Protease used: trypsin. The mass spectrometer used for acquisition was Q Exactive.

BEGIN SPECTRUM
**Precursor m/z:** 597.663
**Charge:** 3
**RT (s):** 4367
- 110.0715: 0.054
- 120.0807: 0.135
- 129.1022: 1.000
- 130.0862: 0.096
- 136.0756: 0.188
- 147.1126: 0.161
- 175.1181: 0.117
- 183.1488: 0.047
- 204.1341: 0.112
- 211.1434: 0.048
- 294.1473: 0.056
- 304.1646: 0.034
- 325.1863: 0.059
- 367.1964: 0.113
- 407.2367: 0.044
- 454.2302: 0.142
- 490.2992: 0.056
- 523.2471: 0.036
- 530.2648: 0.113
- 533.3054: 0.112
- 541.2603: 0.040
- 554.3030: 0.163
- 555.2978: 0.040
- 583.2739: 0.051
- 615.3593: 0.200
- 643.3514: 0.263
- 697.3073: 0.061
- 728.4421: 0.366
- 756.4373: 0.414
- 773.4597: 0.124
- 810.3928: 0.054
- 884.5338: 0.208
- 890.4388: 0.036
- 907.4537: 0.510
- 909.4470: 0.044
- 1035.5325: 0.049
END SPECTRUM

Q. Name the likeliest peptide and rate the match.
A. RTGAGSLLKPLNSEYGK
Assignment confidence: confident, 99%

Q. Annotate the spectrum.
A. 129.1022 (y1-H2O); 130.0862 (y1-NH3); 136.0756 (Y immonium); 147.1126 (y1); 183.1488 (int. PL-CO); 204.1341 (y2); 211.1434 (int. PL); 325.1863 (int. PLN); 367.1964 (y3); 454.2302 (y8++); 530.2648 (b6); 541.2603 (int. PLNSE); 583.2739 (y5); 615.3593 (a7); 643.3514 (b7); 697.3073 (y6); 728.4421 (a8); 756.4373 (b8); 810.3928 (y7); 884.5338 (b9); 890.4388 (y8-NH3); 907.4537 (y8); 1035.5325 (y9)

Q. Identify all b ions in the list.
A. b6, b7, b8 and b9.

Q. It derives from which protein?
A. Photosystem II reaction center protein H (psbH, Q6L373, Saccharum hybrid), residues 16 to 32.